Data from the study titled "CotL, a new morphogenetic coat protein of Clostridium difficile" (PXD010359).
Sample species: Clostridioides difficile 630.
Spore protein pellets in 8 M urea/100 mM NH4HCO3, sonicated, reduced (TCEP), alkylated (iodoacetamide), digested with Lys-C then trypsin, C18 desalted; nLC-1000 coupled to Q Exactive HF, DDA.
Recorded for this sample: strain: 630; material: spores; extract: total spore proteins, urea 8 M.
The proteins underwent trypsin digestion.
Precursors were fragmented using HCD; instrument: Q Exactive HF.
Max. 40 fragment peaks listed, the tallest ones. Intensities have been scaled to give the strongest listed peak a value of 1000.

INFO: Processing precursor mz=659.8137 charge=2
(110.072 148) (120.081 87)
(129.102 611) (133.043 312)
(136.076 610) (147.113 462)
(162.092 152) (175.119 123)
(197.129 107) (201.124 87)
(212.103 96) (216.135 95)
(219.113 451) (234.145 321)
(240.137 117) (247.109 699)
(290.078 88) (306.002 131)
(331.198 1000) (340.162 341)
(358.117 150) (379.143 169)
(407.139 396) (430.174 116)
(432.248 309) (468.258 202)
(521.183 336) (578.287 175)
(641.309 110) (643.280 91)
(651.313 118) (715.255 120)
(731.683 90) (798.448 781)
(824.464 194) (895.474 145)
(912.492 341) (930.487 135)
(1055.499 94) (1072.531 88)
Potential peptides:
#1 (+26)-YGC(cam)NPNQKPSK	0.85
Calculated mass: 1317.6136 Da
Intensity explained: 77%
Bond coverage: 6 of 10
Source protein: 5-aminoimidazole-4-carboxamide ribonucleotide transformylase (CD630_08410, Q18A34)
Protein positions: 9-19
Species: Clostridioides difficile
Neutral mass: 1317.613 Da
Order not fixed by the main ion series: Y1-G2, P5-K8
Annotation: 129.102: y1-H2O+, 133.043: imm. C(cam), 136.076: imm. Y, 147.113: y1+, 162.092: a1+, 212.103: internal NP, 216.135: y2-H2O+, 219.113: a2+, 234.145: y2+, 247.109: b2+, 331.198: y3+, 340.162: internal PNQ, 379.143: a3+, 407.139: b3+, 468.258: internal PNQK, 521.183: b4+, 715.255: b6-NH3+, 798.448: y7+, 895.474: y8-NH3+, 912.492: y8+, 1055.499: y9-NH3+, 1072.531: y9+